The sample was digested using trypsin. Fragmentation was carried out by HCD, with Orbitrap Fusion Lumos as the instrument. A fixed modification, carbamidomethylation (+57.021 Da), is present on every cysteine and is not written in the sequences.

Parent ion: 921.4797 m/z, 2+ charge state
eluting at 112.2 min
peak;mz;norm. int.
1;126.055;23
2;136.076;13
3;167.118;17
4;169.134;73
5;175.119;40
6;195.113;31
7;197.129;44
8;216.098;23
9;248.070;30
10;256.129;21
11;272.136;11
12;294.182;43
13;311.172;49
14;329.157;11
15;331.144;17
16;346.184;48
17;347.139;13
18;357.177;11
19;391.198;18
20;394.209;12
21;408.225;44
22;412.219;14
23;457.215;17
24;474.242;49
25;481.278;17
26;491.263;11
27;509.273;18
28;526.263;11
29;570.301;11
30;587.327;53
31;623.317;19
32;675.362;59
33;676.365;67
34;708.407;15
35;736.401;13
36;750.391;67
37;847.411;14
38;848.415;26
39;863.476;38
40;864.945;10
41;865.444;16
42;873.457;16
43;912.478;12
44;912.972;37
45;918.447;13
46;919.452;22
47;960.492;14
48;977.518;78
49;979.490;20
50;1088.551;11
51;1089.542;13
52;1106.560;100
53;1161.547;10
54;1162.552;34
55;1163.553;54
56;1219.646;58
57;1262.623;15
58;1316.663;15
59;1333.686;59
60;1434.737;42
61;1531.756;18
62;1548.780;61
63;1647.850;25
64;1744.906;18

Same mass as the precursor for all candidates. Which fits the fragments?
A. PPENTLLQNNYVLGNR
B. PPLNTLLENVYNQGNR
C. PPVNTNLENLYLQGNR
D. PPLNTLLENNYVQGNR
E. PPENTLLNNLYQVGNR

Result: C, PPVNTNLENLYLQGNR.

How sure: 0.99
Peak annotations: 136.076 [imm Y], 167.118 [a(2)], 169.134 [int PV-CO], 175.119 [y(1)], 195.113 [b(2)], 197.129 [int PV], 216.098 [int NT], 272.136 [y(2)-NH3], 294.182 [b(3)], 311.172 [int PVN], 329.157 [y(3)-NH3], 346.184 [y(3)], 357.177 [int NLE], 391.198 [b(4)-NH3], 408.225 [b(4)], 412.219 [int PVNT], 457.215 [y(4)-NH3], 474.242 [y(4)], 481.278 [a(5)], 491.263 [b(5)-H2O], 509.273 [b(5)], 526.263 [int PVNTN], 570.301 [y(5)-NH3], 587.327 [y(5)], 623.317 [b(6)], 708.407 [a(7)], 736.401 [b(7)], 750.391 [y(6)], 848.415 [b(8)-NH3], 863.476 [y(7)], 865.444 [b(8)], 912.478 [precursor-H2O 2+], 912.972 [precursor-NH3 2+], 960.492 [y(8)-NH3], 977.518 [y(8)], 979.490 [b(9)], 1088.551 [y(9)-H2O], 1089.542 [y(9)-NH3], 1106.560 [y(9)], 1219.646 [y(10)], 1316.663 [y(11)-NH3], 1333.686 [y(11)], 1434.737 [y(12)], 1531.756 [y(13)-NH3], 1548.780 [y(13)], 1647.850 [y(14)], 1744.906 [y(15)]